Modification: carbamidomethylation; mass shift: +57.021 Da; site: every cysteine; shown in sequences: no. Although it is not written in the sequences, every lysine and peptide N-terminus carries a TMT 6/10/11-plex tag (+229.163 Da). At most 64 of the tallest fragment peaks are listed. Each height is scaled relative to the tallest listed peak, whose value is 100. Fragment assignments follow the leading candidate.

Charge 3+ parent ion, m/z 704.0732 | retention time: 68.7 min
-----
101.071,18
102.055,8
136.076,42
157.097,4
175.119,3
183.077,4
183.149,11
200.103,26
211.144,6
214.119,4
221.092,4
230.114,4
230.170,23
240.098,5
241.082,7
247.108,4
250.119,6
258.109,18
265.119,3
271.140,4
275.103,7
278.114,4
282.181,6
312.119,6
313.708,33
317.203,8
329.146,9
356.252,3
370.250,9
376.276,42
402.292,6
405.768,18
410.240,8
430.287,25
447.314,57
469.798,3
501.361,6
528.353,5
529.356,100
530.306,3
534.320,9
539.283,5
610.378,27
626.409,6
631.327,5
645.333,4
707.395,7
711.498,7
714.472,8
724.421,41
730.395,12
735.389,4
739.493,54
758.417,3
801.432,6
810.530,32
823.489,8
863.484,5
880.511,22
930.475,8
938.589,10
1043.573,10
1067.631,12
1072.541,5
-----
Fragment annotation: {"y1 +K": 376.28, "y2 +A": 447.31, "y3 +Y": 610.38, "y4 +N": 724.42, "y5 +V": 823.49, "y6 +G": 880.51, "y7 +Y": 1043.57, "b1 +S": 317.20, "b2 +I": 430.29, "b3 +V": 529.36, "b4 +P": 626.41, "b5 +I": 739.49, "b6 +A": 810.53, "b7 +Q": 938.59, "b8 +E": 1067.63, "y4-NH3": 707.40, "y6-NH3": 863.48, "a2": 402.29, "a3": 501.36, "a5": 711.50, "internal GV": 157.10, "internal PI-CO": 183.15, "internal AQ": 200.10, "internal PI": 211.14, "internal VN": 214.12, "internal YG": 221.09, "internal QE-CO": 230.11, "internal QE-H2O": 240.10, "internal NY-CO": 250.12, "internal QE": 258.11, "internal GVN": 271.14, "internal NY": 278.11, "internal PIA": 282.18, "internal AQE": 329.15, "internal PIAQ": 410.24, "internal PIAQE": 539.28, "imm(Q)": 101.07, "imm(E)": 102.06, "imm(Y)": 136.08, "cleaved tag": 230.17}
Match: SIVPIAQEYGVNYAK - confident, 99%
Share of listed intensity explained: 80%
Cleavages seen: 14 of 14
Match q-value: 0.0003
Order not shown by the fragments: none

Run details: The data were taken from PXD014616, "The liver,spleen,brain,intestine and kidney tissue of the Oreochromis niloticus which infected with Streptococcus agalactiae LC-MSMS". Source species: Oreochromis niloticus niloticus. Conditions of this sample: fraction: 5. The peptides come from proteins digested with trypsin. The instrument was Q Exactive, and the fragmentation method was HCD.